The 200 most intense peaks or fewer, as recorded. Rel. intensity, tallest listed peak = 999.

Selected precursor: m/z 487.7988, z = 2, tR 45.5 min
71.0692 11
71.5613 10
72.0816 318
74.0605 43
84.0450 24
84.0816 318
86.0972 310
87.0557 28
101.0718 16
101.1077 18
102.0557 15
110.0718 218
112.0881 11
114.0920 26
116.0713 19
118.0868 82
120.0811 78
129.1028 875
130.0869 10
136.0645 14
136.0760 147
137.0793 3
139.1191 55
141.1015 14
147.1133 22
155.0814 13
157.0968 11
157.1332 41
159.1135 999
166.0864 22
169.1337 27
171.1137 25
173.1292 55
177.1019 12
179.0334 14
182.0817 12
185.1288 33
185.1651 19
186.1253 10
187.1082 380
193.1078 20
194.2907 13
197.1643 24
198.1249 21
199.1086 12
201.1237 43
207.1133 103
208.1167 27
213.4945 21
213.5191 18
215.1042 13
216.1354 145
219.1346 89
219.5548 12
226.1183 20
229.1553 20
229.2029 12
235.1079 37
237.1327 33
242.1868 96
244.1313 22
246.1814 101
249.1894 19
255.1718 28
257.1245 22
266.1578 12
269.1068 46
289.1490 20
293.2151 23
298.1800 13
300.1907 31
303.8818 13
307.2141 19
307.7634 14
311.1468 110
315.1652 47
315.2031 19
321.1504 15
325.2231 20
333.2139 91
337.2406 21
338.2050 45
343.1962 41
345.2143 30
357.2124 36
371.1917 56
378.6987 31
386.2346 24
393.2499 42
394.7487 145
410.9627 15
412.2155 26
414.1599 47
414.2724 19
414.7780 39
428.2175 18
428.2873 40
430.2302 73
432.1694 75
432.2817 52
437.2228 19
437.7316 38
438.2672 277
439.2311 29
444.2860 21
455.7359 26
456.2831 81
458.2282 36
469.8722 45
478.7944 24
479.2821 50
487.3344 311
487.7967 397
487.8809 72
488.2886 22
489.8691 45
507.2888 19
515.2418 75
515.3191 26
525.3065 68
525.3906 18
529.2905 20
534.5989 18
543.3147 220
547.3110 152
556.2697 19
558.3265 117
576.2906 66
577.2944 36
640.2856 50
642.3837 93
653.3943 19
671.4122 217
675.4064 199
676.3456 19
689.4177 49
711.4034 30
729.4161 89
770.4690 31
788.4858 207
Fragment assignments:
- y1, 118.0868
- y2, 246.1814
- y3, 333.2139
- y4, 432.2817
- y5, 547.3110
- y6, 675.4064
- y6²⁺, 338.2050
- y7, 788.4858
- y7²⁺, 394.7487
- y8²⁺, 444.2860
- b2, 187.1082
- b3, 300.1907
- b4, 428.2873
- b5, 543.3147
- b6, 642.3837
- b7, 729.4161
- y2-NH3, 229.1553
- y3-H2O, 315.2031
- y4-H2O, 414.2724
- y7-NH3²⁺, 386.2346
- b5-H2O, 525.3065
- b7-H2O, 711.4034
- a2, 159.1135
- a5, 515.3191
- parent-H2O²⁺, 478.7944
- parent-NH3²⁺, 479.2821
- parent²⁺, 487.7967
- int. SK-H2O, 198.1249
- int. DV, 215.1042
- int. SK, 216.1354
- int. LK, 242.1868
- int. KD, 244.1313
- int. KDV, 343.1962
- int. LKD, 357.2124
- int. KDVS, 430.2302
- int. VLKD, 456.2831
- immonium V, 72.0816
- immonium K-NH3, 84.0816
- immonium L/I, 86.0972
- immonium K, 101.1077
Peptide call: SVLKDVSKV, 0.99
Modified residues: none
Chemical formula: C43H79N11O14
Theoretical neutral mass: 973.5808 Da
Error: +2.3 ppm
Explained intensity: 51%
Bond coverage: 8 of 8
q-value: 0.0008
Source protein: Lysine-specific demethylase 3B (KDM3B, Q7LBC6)
Location: 880-888
Organism: Homo sapiens
Order not fixed by the main ion series: none

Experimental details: Organism: Homo sapiens. Recorded for this sample: extract: MHC class I immunoprecipitated peptides. These are peptides measured without any protease digest. Run on orbitrap.